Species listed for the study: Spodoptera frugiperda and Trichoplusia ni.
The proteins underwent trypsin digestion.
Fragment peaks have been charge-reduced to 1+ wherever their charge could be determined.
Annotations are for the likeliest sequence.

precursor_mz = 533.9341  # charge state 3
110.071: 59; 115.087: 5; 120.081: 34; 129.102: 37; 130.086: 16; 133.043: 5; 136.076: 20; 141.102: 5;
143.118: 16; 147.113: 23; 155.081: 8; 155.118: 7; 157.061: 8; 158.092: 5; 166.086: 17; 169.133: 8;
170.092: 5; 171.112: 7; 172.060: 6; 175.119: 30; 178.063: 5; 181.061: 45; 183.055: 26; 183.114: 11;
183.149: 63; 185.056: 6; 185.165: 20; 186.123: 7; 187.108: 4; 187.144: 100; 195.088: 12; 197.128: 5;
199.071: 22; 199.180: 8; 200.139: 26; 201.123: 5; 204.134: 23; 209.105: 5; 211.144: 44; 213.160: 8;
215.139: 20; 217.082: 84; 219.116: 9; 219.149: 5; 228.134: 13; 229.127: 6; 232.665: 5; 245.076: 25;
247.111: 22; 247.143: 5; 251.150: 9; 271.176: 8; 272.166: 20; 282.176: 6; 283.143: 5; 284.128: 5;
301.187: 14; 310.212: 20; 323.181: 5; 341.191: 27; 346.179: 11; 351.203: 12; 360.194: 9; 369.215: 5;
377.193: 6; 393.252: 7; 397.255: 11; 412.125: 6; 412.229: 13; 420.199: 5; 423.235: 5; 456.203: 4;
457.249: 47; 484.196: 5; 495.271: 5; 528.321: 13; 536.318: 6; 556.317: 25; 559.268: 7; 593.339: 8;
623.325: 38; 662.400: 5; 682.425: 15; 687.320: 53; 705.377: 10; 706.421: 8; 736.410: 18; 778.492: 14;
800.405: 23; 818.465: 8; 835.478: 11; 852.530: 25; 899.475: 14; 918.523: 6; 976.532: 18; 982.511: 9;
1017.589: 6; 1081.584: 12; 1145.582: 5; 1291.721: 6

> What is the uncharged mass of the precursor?
1598.780 Da = 3 × (m/z − 1.00728).

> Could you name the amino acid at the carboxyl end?
The residue is lysine (K).

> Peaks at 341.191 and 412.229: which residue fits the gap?
It works out to 71.038, which fits alanine (A) (residue mass 71.037).

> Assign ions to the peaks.
147.113 y1 +K, 204.134 y2 +G, 341.191 y3 +H, 412.229 y4 +A, 559.268 y5 +M(+15.99), 687.320 y7 +GA, 800.405 y8 +I, 899.475 y9 +V, 1145.582 y11 +VM(+15.99), 245.076 b2 +DE, 129.102 y1-H2O, 130.086 y1-NH3, 186.123 y2-H2O, 187.108 y2-NH3, 323.181 y3-H2O, 623.325 y7-CH4SO, 736.410 y8-CH4SO, 835.478 y9-CH4SO, 982.511 y10-CH4SO, 1081.584 y11-CH4SO, 1291.721 y13-CH4SO, 217.082 a2, 310.212 int(PIV), 346.179 int(VM(+15.99)V), 360.194 int(IVM(+15.99)), 457.249 int(PIVM(+15.99)), 556.317 int(PIVM(+15.99)V), 110.071 immonium H

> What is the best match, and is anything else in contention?
* DEPIVM(+15.99)VIGAM(+15.99)AHGK (confidence 0.99)